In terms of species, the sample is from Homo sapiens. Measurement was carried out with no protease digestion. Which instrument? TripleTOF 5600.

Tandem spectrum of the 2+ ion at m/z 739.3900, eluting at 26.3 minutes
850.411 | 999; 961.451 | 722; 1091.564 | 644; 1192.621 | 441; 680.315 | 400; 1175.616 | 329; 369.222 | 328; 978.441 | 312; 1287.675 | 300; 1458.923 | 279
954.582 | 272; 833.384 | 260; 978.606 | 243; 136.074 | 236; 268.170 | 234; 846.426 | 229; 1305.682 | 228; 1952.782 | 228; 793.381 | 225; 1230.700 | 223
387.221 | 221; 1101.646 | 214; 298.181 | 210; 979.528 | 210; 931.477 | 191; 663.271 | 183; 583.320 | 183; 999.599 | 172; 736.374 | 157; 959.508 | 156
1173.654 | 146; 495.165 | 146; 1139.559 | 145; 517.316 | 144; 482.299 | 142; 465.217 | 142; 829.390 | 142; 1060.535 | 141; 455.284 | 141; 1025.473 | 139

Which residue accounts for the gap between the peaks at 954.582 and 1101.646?
The step is 147.064; phenylalanine (F) has residue mass 147.068 and matches it.

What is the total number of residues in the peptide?
The peptide has 13 residues.

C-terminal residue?
The residue is asparagine (N).

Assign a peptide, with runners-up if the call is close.
- ATLTIQGIRFEDN, 0.99

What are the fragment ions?
268.17 b(3)-H2O, 369.22 b(4)-H2O, 387.22 b(4), 482.30 b(5)-H2O, 663.27 y(5)-NH3, 680.32 y(5), 793.38 y(6), 833.38 y(7)-NH3, 850.41 y(7), 954.58 b(9), 961.45 y(8)-NH3, 978.44 y(8), 1091.56 y(9), 1101.65 b(10), 1175.62 y(10)-NH3, 1192.62 y(10), 1230.70 b(11), 1287.68 y(11)-H2O, 1305.68 y(11)

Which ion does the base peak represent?
m/z: 850.411 | Ion: y(7) | Description: the last 7 residues (GIRFEDN), charge 1+

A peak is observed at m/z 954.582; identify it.
Assignment for m/z 954.582: b(9), i.e. the first 9 residues (ATLTIQGIR), charge 1+.

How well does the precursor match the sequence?
We calculate m/z 739.3859, so the error is +5.5 ppm.